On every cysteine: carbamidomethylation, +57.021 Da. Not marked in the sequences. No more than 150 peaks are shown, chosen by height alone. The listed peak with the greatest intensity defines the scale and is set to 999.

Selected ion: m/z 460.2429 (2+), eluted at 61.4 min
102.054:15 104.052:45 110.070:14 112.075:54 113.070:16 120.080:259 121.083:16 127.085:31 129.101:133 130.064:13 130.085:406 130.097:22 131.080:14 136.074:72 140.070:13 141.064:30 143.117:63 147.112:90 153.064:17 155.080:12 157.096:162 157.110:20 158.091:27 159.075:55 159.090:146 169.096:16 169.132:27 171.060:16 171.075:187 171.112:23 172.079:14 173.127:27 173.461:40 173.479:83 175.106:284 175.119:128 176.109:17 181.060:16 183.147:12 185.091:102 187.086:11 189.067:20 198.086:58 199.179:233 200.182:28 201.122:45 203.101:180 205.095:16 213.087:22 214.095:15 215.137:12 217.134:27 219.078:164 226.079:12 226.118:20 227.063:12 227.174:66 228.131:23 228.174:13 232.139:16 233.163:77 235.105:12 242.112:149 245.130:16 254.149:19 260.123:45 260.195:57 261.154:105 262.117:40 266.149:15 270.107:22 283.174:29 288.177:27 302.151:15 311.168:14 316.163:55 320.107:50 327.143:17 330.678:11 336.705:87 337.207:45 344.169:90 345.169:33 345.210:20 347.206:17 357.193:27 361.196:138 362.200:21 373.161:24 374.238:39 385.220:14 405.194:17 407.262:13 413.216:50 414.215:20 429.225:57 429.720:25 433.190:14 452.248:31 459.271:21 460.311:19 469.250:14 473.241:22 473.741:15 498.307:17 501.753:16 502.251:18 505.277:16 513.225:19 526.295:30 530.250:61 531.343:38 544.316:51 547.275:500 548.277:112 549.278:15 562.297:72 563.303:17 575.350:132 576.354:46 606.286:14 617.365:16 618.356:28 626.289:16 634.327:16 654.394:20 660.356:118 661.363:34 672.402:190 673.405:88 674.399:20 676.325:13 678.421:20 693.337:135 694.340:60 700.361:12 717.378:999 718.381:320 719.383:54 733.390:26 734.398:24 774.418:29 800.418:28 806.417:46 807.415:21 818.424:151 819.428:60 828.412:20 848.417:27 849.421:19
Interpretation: TTGIWWR
Reliability: almost certain
Modifications: none
Chemical formula: C44H62N12O10
Theoretical neutral mass: 918.4712 Da
Mass error: +0.1 ppm
Share of listed intensity explained: 44%
Bond coverage: 6 of 6
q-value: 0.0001
Precursor neutral mass: 918.471 Da
Residues the ladder does not order: none
Fragment matches:
mz,ion
131.080,int. TG-28
141.064,int. TG-18
143.117,int. GI-28
158.091,y1-17
159.075,int. TG
159.090,imm W
171.112,int. GI
175.106,a2
175.119,y1
176.109,a2 isotope
185.091,b2-18
203.101,b2
242.112,b3-18
260.123,b3
330.678,y4^2+
344.169,y2-17
345.169,int. WW-28
361.196,y2
362.200,y2 isotope
373.161,int. WW
530.250,y3-17
547.275,y3
548.277,y3 isotope
549.278,y3 2nd isotope
660.356,y4
661.363,y4 isotope
717.378,y5
718.381,y5 isotope
719.383,y5 2nd isotope
800.418,y6-18
818.424,y6
819.428,y6 isotope
Another precursor seems to contribute: LLMGMLNK, 2+, precursor 460.26. Ions: y1 147.112, b2 227.174, y2 261.154, y3 374.238, y4 505.277, y5 562.297, y6 693.337, y7 806.417

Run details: Species sampled: Labeo rohita. Proteolysis was carried out with trypsin. MS/MS on Orbitrap Fusion, fragmentation by HCD.